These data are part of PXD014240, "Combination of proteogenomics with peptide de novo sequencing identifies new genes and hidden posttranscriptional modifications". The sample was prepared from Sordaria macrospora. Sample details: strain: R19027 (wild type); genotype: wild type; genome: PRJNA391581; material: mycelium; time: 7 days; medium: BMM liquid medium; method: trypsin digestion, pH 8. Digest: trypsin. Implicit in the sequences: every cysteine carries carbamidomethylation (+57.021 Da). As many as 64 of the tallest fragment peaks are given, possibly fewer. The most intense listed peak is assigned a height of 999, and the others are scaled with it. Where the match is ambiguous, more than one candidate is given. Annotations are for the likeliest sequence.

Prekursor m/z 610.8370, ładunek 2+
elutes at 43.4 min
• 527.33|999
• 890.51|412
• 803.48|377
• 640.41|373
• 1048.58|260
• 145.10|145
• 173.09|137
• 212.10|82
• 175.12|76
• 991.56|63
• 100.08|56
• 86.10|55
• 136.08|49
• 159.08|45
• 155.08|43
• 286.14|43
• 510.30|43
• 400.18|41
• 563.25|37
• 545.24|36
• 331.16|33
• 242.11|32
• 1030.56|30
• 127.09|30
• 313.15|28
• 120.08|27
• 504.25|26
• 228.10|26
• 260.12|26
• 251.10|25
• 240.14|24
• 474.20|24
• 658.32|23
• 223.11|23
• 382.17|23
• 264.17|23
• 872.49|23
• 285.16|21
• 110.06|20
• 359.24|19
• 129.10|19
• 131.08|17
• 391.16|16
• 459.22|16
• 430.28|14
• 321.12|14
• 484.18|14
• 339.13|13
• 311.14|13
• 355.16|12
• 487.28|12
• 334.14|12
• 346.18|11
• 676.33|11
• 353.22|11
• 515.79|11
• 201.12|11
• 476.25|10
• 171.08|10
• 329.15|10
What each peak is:
* 175.12 = y1
* 359.24 = y3
* 430.28 = y4
* 527.33 = y5
* 640.41 = y6
* 803.48 = y7
* 890.51 = y8
* 991.56 = y9
* 1048.58 = y10
* 173.09 = b2
* 331.16 = b4
* 510.30 = y5-NH3
* 872.49 = y8-H2O
* 487.28 = y9-H2O 2+
* 1030.56 = y10-H2O
* 515.79 = y10-H2O 2+
* 155.08 = b2-H2O
* 212.10 = b3-H2O
* 313.15 = b4-H2O
* 400.18 = b5-H2O
* 563.25 = b6-H2O
* 676.33 = b7-H2O
* 145.10 = a2
* 131.08 = int. TG-CO
* 159.08 = int. TG
* 223.11 = int. SY-CO
* 240.14 = int. PAA
* 242.11 = int. TGT-H2O
* 251.10 = int. SY
* 260.12 = int. TGT
* 353.22 = int. LPAA
* 86.10 = imm. L/I
* 136.08 = imm. Y
Possible peptides:
1. ATGTSYLPAAIR (confident, 99%)
Elemental formula: C54H89N15O17
Error: +2.8 ppm
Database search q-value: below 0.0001
Protein match: Polyketide synthase protein (SMACR_07685, A0A8S8ZY07)
Protein positions: 1318-1329